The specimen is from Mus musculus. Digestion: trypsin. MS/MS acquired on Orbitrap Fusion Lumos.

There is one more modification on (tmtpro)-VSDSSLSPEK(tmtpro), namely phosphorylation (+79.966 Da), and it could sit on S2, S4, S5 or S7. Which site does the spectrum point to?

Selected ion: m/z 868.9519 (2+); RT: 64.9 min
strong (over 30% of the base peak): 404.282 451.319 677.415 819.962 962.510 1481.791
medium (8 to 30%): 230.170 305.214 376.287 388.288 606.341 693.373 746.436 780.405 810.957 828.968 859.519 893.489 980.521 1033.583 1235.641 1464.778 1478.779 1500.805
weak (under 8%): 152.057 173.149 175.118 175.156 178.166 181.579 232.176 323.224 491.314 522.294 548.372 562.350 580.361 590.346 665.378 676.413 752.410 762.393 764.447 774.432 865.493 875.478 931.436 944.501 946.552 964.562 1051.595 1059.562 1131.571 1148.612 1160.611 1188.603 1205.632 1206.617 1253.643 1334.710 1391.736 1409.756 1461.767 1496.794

Site = S7; peptide = (tmtpro)-VSDSSLS(ph)PEK(tmtpro). The evidence from b5+ at 780.405 and b6+ at 893.489 fits S7 and not S5. Compatible with b4+ at 693.373, b5+ at 780.405 and b6+ at 893.489: S7. Not compatible: S4. A modification at S7 accounts for b3+ at 606.341, b5+ at 780.405 and b6+ at 893.489, whereas one at S2 does not.

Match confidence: near certain
Annotation:
  305.214 cleaved tag
  376.287 a1+
  404.282 b1+
  451.319 y1+
  491.314 b2+
  562.350 y2-H2O+
  580.361 y2+
  606.341 b3+
  665.378 a4+
  677.415 y3+
  693.373 b4+
  746.436 y4-H3PO4+
  752.410 a5+
  762.393 b5-H2O+
  780.405 b5+
  819.962 precursor-H3PO4++
  859.519 y5-H3PO4+
  865.493 a6+
  875.478 b6-H2O+
  893.489 b6+
  946.552 y6-H3PO4+
  962.510 b7-H3PO4+
  1033.583 y7-H3PO4+
  1059.562 b8-H3PO4+
  1148.612 y8-H3PO4+
  1188.603 b9-H3PO4+
  1235.641 y9-H3PO4+